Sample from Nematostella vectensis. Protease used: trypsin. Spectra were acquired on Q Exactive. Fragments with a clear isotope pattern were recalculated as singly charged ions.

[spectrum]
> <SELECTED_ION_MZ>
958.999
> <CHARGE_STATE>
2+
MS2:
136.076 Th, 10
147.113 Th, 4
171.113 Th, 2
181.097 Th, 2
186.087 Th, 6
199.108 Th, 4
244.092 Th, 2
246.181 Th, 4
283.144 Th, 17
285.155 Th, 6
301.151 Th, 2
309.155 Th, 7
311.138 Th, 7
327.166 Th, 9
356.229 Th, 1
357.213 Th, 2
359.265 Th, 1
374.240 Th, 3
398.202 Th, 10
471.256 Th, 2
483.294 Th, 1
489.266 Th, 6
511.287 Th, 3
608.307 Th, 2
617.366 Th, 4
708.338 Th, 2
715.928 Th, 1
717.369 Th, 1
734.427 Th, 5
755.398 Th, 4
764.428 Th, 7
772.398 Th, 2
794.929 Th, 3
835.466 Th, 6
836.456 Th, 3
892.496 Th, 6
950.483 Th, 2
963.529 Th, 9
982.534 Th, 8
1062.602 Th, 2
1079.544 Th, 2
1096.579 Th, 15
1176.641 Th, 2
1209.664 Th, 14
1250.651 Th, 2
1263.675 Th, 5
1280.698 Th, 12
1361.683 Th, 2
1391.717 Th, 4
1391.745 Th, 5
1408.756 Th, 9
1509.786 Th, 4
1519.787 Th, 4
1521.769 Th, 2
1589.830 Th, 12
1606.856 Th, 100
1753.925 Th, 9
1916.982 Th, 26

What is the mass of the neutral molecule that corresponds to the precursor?
Neutral mass: 1915.983 Da; formula: (m/z − 1.00728) × 2.

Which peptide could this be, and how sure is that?
#1 YFPTQALNFAFKDQVK (near certain, 99%)

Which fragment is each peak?
136.076 = immonium Y, 147.113 = y1, 171.113 = int. PT-CO, 181.097 = int. PT-H2O, 199.108 = int. PT, 244.092 = int. DQ, 246.181 = y2, 283.144 = a2, 301.151 = int. TQA, 309.155 = int. PTQ-H2O, 311.138 = b2, 327.166 = int. PTQ, 356.229 = y3-H2O, 357.213 = y3-NH3, 374.240 = y3, 398.202 = int. PTQA, 471.256 = y4-H2O, 489.266 = y4, 511.287 = int. PTQAL, 617.366 = y5, 708.338 = b6, 755.398 = y13^2, 764.428 = y6, 794.929 = y14-H2O^2, 835.466 = y7, 950.483 = precursor-NH3^2, 982.534 = y8, 1079.544 = y9-NH3, 1096.579 = y9, 1209.664 = y10, 1263.675 = y11-NH3, 1280.698 = y11, 1408.756 = y12, 1589.830 = y14-NH3, 1606.856 = y14, 1753.925 = y15, 1916.982 = precursor

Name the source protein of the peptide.
ADP/ATP translocase (NEMVEDRAFT_v1g239511, A7RN38), residues 83 to 98; number of other genes with the same peptide: 1.

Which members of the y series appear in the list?
y1, y2, y3, y4, y5, y6, y7, y8, y9, y10, y11, y12, y13, y14 and y15.

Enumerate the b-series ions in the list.
b2 and b6.

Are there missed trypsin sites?
The missed-cleavage count is 1, with no cut after K12.